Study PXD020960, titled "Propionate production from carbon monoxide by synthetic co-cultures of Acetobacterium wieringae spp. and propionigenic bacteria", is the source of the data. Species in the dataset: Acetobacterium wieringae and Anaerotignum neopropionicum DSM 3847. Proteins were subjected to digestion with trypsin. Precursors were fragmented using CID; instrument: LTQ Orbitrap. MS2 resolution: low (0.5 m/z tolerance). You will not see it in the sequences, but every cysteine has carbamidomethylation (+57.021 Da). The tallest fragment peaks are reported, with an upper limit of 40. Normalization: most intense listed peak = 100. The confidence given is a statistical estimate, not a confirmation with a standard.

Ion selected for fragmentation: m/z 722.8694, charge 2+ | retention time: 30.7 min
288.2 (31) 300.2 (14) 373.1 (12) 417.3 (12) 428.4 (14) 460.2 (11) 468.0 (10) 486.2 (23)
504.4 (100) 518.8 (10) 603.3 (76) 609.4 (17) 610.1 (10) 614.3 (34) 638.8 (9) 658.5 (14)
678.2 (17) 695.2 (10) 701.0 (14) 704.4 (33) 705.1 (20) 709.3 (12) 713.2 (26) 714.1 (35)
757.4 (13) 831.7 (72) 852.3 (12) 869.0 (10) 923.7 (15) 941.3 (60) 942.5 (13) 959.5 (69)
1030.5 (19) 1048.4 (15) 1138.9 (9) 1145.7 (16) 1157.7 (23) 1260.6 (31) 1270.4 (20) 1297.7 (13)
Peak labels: y2 288.2; y3 417.3; y4 504.4; y5 603.3; y7 831.7; y8 959.5; y9 1030.5; y10 1145.7; y11 1260.6; b3 300.2; b5 486.2; b6 614.3; b9 941.3; b11 1157.7; y8-NH3 942.5; b5-H2O 468.0; b7-H2O 709.3; prec-H2O(2+) 714.1
Assignment: ALDDAQLDVSEIR
Estimated confidence: very strong
Mods: none
Calculated monoisotopic mass: 1443.7205 Da
Error: +2.6 ppm
Share of listed intensity explained: 67%
Backbone bonds with an ion: 9 of 12
Neutral mass: 1443.724 Da
Residues whose order the peaks leave open: A1-L2, L7-D8, I12-R13